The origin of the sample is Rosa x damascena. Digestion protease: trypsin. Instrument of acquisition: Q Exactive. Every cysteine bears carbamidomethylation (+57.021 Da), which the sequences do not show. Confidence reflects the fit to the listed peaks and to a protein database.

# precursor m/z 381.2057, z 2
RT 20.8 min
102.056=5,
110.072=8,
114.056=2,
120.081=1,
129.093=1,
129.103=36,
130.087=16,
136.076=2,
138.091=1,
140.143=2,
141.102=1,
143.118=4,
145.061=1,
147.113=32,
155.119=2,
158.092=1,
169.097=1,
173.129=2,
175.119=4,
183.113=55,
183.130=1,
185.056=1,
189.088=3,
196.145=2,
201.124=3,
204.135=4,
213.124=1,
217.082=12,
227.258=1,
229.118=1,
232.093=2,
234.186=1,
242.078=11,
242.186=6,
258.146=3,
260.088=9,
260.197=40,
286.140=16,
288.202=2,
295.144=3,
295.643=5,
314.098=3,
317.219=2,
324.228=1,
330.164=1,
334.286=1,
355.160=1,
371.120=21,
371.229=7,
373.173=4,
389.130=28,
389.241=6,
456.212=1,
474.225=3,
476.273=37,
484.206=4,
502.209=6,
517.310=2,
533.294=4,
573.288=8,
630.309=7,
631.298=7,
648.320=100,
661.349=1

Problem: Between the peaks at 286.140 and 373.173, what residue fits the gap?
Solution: They sit 87.033 apart, and that matches serine (S) (residue mass 87.032).

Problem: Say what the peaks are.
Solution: 102.056 a1 | 129.103 y1-18 | 130.087 y1-17 | 147.113 y1 | 201.124 a2 | 229.118 b2 | 242.186 y2-18 | 258.146 a3 | 260.197 y2 | 286.140 b3 | 330.164 internal-SEL | 355.160 b4-18 | 371.229 y3-18 | 373.173 b4 | 389.241 y3 | 476.273 y4 | 484.206 b5-18 | 533.294 y5

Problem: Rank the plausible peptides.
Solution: EVGSELK
Est. probability: 0.99

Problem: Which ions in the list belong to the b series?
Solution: b2, b3 and b4.